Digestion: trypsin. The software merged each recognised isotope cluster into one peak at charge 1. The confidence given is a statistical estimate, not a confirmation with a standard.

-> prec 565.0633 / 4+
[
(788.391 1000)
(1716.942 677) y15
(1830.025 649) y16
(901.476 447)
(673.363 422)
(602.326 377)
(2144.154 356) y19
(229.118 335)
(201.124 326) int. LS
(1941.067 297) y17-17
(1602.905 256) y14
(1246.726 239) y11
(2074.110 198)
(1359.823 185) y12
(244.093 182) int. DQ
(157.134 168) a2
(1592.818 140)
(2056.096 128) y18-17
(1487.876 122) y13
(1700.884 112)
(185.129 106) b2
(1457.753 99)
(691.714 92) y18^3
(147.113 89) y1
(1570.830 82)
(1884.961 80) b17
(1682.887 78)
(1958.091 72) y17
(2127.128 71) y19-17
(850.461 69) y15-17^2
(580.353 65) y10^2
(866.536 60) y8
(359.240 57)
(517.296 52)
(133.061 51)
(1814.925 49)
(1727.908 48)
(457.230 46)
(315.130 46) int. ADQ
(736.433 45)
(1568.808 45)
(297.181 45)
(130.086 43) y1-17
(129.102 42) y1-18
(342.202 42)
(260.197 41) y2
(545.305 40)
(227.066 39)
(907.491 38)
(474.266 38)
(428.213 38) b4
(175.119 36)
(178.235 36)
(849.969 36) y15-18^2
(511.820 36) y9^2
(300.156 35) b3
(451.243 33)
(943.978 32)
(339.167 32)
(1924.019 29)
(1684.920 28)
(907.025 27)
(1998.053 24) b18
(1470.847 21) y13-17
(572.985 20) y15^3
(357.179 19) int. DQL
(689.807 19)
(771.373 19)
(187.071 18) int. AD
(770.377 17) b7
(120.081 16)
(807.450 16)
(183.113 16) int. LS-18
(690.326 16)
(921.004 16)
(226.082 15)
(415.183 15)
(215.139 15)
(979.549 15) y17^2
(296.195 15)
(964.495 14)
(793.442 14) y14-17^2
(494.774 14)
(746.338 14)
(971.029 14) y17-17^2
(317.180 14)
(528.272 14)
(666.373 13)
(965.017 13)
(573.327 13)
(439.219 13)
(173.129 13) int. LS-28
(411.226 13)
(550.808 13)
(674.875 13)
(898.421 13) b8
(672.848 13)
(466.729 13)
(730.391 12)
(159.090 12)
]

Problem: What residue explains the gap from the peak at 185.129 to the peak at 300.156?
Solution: The distance between the peaks is 115.027, which fits the residue mass of aspartate (D), 115.027.

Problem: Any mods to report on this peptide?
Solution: No, nothing to report.

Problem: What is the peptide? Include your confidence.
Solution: LADQLNDQLSHRPGPLELIK (0.99)

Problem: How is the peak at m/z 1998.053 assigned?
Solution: m/z 1998.053 = b18; the first 18 residues (LADQLNDQLSHRPGPLEL), charge 1+.

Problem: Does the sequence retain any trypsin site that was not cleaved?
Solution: No site was missed.